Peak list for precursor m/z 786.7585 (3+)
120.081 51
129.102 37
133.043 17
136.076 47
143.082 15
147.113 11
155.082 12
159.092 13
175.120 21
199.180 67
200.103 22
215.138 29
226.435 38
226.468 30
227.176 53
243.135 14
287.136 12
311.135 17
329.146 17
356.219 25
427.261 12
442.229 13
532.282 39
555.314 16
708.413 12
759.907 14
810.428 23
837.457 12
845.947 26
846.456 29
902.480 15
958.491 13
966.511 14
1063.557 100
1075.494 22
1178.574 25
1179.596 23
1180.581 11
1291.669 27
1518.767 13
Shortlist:
1. LLEAQIATGGIIDPEESHRLPV: 99%
Elemental formula: C104H172N28O34
Error: -2.3 ppm
Matched intensity: 61%
Cleavages seen: 14 of 21
Protein match: Plectin (PLEC, Q15149)
Location: 4179-4200
Precursor neutral mass: 2357.254 Da
Fragment annotation: 199.180 (a2), 200.103 (internal AQ), 215.138 (y2), 227.176 (b2), 243.135 (internal LE), 287.136 (internal ATGG), 311.135 (internal EAQ-18), 329.146 (internal EAQ), 356.219 (b3), 427.261 (b4), 442.229 (internal LEAQ), 532.282 (y9^2), 555.314 (b5), 708.413 (y6), 759.907 (y14^2), 810.428 (y15^2), 837.457 (y7), 845.947 (y16^2), 902.480 (y17^2), 966.511 (y8), 1063.557 (y9), 1178.574 (y10), 1291.669 (y11), 1518.767 (y14)

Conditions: Sample species: Homo sapiens. Sample details: material: decellularized placental extracellular matrix. Enzymatic digestion was performed using trypsin. Source instrument: Orbitrap Exploris 480.